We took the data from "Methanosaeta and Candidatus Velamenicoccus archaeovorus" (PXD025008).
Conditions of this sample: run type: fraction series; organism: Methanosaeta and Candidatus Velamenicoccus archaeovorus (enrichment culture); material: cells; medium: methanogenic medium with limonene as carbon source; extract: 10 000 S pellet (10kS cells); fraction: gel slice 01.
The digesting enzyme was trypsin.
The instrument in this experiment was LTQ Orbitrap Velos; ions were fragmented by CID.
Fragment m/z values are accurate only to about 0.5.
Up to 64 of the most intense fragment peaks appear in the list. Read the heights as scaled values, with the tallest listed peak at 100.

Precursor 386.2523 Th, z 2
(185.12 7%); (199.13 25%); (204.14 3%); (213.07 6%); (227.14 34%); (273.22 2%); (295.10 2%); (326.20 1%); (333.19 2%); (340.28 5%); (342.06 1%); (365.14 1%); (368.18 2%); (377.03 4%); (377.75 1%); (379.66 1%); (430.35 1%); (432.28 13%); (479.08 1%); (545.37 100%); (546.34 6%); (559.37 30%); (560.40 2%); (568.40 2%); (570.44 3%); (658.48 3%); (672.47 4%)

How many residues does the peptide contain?
7 amino acid residues.

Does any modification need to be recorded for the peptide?
No, none to report.

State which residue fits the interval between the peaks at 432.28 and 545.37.
The spacing comes out at 113.09. That corresponds to leucine or isoleucine (L/I), residue mass 113.08.

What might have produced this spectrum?
LLIVEGK, probability 99%

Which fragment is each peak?
y5 = 545.37 | b2 = 227.14 | a2 = 199.13 | y4 = 432.28 | y5 isotope = 546.34 | b3 = 340.28 | y6 = 658.48 | y2 = 204.14 | b5 = 568.40 | y3 = 333.19

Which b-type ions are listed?
b2, b3 and b5.